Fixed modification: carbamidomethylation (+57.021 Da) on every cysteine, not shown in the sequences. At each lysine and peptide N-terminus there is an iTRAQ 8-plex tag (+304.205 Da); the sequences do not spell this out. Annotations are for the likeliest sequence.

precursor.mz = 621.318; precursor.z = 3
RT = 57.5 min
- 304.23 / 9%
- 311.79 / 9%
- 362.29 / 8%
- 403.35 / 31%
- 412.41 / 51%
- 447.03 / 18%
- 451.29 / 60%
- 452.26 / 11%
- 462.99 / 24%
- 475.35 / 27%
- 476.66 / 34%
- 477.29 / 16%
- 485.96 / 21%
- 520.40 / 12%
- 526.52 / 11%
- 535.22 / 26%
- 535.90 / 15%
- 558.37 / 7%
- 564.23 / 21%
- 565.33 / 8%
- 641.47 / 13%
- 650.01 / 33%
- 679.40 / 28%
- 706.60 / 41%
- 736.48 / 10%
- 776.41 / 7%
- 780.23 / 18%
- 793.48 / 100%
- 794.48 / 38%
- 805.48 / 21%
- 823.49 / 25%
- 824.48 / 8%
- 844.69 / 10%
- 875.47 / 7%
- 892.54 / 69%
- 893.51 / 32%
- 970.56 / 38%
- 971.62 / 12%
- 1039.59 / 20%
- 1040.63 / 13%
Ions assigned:
- y2+, 304.23
- y3+, 451.29
- y5+, 679.40
- y6+, 793.48
- y7+, 892.54
- y7++, 447.03
- y8+, 1039.59
- y8++, 520.40
- b1+, 362.29
- b2+, 475.35
- b3++, 311.79
- b4+, 736.48
- b5+, 823.49
- b5++, 412.41
- b6+, 970.56
- b6++, 485.96
- b7++, 535.22
- b9++, 650.01
- b10++, 706.60
- b11++, 780.23
- b12++, 844.69
- y6-NH3+, 776.41
- y7-NH3+, 875.47
- b5-H2O+, 805.48
- b7-H2O++, 526.52
- y4+ or y9++, 564.23
- y3+ 13C, 452.26
- y6+ 13C, 794.48
- b5+ 13C, 824.48
- y7+ 13C, 893.51
- b6+ 13C, 971.62
- y8+ 13C, 1040.63
Peptide call: GIM(ox)NSFVNDIFER (very strong)
Theoretical neutral mass: 1860.9347 Da | Explained intensity: 85% | Cleavages seen: 12 of 12 | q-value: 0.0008 | Observed mass: 1860.932 Da | Order not fixed by the main ion series: none

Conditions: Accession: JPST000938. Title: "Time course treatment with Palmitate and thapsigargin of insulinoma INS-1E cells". Origin (species): Rattus rattus. Sample conditions: material: INS-1E insulinoma cells; strain: INS-1E. Digestion was done with trypsin. Acquisition details: instrument LTQ Orbitrap Velos, fragmentation CID. MS2 resolution: low (0.5 m/z tolerance).